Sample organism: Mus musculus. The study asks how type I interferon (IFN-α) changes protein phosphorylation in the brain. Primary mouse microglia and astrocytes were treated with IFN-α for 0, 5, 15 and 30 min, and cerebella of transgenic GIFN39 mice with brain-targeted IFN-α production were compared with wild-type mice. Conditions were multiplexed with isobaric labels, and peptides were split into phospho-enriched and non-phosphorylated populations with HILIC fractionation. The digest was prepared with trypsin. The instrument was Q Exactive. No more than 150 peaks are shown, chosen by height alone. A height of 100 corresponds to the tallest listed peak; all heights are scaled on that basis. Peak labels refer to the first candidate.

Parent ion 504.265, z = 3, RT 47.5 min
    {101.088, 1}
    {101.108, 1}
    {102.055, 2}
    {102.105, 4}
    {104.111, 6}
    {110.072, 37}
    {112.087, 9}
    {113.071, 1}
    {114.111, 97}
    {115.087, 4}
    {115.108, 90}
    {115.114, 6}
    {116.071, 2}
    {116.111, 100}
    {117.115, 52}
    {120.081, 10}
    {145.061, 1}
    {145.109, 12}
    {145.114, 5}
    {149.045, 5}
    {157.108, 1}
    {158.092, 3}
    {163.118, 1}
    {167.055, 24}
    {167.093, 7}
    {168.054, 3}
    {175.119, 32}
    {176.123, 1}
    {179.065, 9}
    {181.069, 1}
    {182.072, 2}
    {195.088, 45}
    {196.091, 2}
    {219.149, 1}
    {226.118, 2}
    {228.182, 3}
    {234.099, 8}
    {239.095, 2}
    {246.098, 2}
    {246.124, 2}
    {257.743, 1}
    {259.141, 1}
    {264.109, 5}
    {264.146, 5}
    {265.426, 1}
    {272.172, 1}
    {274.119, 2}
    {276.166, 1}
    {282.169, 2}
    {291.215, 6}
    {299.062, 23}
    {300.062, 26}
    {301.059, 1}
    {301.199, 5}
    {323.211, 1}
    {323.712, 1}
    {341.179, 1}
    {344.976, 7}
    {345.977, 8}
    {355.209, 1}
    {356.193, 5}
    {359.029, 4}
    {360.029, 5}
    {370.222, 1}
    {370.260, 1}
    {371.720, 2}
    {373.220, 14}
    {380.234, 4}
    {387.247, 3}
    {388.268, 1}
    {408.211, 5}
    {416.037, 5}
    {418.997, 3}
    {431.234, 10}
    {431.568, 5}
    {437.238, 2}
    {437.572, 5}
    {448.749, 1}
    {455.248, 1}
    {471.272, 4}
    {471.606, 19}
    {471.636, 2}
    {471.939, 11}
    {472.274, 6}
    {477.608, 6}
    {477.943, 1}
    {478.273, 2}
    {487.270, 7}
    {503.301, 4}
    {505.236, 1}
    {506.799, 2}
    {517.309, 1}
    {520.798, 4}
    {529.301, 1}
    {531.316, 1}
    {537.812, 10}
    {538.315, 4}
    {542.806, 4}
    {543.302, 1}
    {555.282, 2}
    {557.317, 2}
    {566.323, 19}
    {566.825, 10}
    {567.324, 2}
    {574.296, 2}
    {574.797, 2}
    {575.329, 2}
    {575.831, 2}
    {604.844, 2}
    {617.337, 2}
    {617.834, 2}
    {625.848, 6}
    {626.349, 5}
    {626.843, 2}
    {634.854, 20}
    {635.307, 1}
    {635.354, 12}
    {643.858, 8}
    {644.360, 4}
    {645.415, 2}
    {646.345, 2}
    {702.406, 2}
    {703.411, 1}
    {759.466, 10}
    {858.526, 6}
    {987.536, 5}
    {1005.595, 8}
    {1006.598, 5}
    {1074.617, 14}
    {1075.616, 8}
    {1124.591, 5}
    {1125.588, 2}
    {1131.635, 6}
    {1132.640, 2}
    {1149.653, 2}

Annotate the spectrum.
tag reporter at 116.111 | tag reporter at 114.111 | tag reporter at 115.108 | tag reporter at 117.115 | Imm-H at 110.072 | y1 at 175.119 | precursor-H3PO4+++ at 471.606 | y9-H3PO4++ at 566.323 | y3 at 373.220 | y8-H3PO4 at 1074.617 | tag ion at 145.109 | precursor-H3PO4+++ isotope at 471.939 | y5 at 759.466 | y9-H3PO4++ isotope at 566.825 | y8-H3PO4++ at 537.812 | Imm-F at 120.081 | Imm-R-NH3 at 112.087 | y8-H3PO4 isotope at 1075.616 | y7 at 1005.595 | y6 at 858.526 | tag reporter at 115.114 | precursor-H3PO4+++ 2nd isotope at 472.274 | y9-H3PO4 at 1131.635 | b3-H3PO4 at 408.211 | y3-NH3 at 356.193 | y7 isotope at 1006.598 | y5++ at 380.234 | y8-H3PO4++ isotope at 538.315 | b7-H3PO4++ at 520.798 | y1-NH3 at 158.092 | b4-H3PO4 at 555.282 | y9-H3PO4++ 2nd isotope at 567.324 | y9-H3PO4 isotope at 1132.640 | y4 at 645.415 | b1 at 282.169 | y5-NH3++ at 371.720 | y3-H2O at 355.209 | y1-H2O at 157.108 | y4++ at 323.211 | y1 isotope at 176.123 | y2-NH3 at 259.141 | y2 at 276.166

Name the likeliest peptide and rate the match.
(+144.10)-HGS(+79.97)FVNK(+144.10)PTR
Confidence: high

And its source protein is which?
SHC-transforming protein 1 (Shc1, P98083), residues 137 to 146.

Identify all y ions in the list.
y1, y2, y3, y4, y5, y6 and y7.

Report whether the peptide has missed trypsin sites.
Missed cleavages: none.

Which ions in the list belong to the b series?
b1.